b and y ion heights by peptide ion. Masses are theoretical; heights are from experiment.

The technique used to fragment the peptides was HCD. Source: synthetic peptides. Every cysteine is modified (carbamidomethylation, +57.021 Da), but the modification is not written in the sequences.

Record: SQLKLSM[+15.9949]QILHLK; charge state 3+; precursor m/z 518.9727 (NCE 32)
```text
> 1098.634 = 21 "y9"
> 985.550 = 16 "y8"
> 932.487 = 11 "b8"
> 804.428 = 11 "b7"
> 751.482 = 26 "y6"
> 670.410 = 95 "y11 2+"
> 648.361 = 8 "b11 2+"
> 623.424 = 24 "y5"
> 613.868 = 39 "y10 2+"
> 570.361 = 5 "b5"
> 549.821 = 5 "y9 2+"
> 523.289 = 8 "b9 2+"
> 510.340 = 63 "y4"
> 493.279 = 16 "y8 2+"
> 402.718 = 8 "b7 2+"
> 397.256 = 32 "y3"
> 329.182 = 18 "b3"
> 260.197 = 47 "y2"
> 216.098 = 100 "b2"
> 147.113 = 71 "y1"
```

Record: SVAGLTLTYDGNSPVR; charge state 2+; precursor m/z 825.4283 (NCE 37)
```text
> 1463.749 = 8 "y14"
> 1392.712 = 10 "y13"
> 1335.690 = 6 "y12"
> 1222.606 = 48 "y11"
> 1121.559 = 38 "y10"
> 1008.474 = 64 "y9"
> 907.427 = 37 "y8"
> 744.363 = 24 "y7"
> 629.337 = 100 "y6"
> 572.315 = 3 "y5"
> 458.272 = 10 "y4"
> 428.250 = 2 "b5"
> 371.240 = 13 "y3"
> 315.166 = 15 "b4"
> 258.145 = 11 "b3"
> 187.108 = 34 "b2"
> 175.119 = 15 "y1"
```

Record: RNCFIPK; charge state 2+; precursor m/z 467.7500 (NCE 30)
```text
> 691.334 = 100 "b5"
> 664.349 = 17 "y5"
> 578.250 = 43 "b4"
> 431.182 = 19 "b3"
> 357.250 = 2 "y3"
> 289.629 = 4 "b4 2+"
> 244.166 = 98 "y2"
> 147.113 = 13 "y1"
```

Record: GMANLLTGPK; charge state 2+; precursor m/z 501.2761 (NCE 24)
```text
> 813.483 = 100 "y8"
> 742.446 = 41 "y7"
> 701.365 = 2 "b7"
> 628.403 = 19 "y6"
> 600.317 = 2 "b6"
> 515.319 = 29 "y5"
> 487.233 = 6 "b5"
> 472.765 = 6 "y9 2+"
> 407.245 = 12 "y8 2+"
> 402.235 = 15 "y4"
> 374.149 = 4 "b4"
> 301.187 = 12 "y3"
> 260.106 = 12 "b3"
> 244.166 = 2 "y2"
> 189.069 = 36 "b2"
```